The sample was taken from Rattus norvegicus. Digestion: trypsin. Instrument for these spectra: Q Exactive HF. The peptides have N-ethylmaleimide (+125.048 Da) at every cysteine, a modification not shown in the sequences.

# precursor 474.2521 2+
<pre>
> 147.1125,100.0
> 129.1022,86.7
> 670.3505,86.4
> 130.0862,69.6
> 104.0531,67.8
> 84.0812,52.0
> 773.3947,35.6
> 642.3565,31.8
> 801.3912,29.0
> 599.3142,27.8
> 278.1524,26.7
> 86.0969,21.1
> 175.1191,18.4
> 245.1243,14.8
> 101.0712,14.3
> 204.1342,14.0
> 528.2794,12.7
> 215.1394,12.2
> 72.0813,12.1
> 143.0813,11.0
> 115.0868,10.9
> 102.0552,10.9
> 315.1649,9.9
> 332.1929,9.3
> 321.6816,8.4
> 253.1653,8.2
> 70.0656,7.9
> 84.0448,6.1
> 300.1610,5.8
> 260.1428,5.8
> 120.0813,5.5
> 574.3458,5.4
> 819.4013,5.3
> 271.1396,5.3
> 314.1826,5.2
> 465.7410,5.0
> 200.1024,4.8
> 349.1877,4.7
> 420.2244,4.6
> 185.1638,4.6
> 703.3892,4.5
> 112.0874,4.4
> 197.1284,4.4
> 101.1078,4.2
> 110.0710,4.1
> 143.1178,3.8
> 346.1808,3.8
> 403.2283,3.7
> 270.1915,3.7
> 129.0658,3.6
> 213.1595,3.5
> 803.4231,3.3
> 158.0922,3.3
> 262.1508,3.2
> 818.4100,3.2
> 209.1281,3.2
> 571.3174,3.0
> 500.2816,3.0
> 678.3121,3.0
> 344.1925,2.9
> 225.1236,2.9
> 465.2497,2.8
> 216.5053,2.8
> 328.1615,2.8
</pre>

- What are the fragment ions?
    84.04 immonium E-H2O
  84.08 immonium K-NH3
  86.10 immonium L/I
  101.11 immonium K
  102.06 immonium E
  104.05 immonium M
  112.09 immonium R-NH3
  115.09 internal AA-CO
  129.10 y1-H2O
  130.09 y1-NH3
  143.08 internal AA
  147.11 y1
  253.17 b2-NH3
  260.14 y2-H2O
  270.19 b2
  278.15 y2
  300.16 b5++
  349.19 y3
  420.22 y4
  465.25 precursor-H2O++
  465.74 precursor-NH3++
  500.28 a4
  528.28 b4
  571.32 a5
  599.31 b5
  642.36 a6
  670.35 b6
  678.31 y6
  773.39 a7
  801.39 b7

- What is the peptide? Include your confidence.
  * LREEAAMK 99%

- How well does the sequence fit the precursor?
  Error in ppm: -1.0 (calculated m/z 474.2526).

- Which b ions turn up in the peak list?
  b2, b4, b5, b6 and b7.

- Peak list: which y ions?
  y1, y2, y3, y4 and y6.

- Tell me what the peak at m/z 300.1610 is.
  You are looking at b5++ at m/z 300.1610, which corresponds to the first 5 residues (LREEA), charge 2+.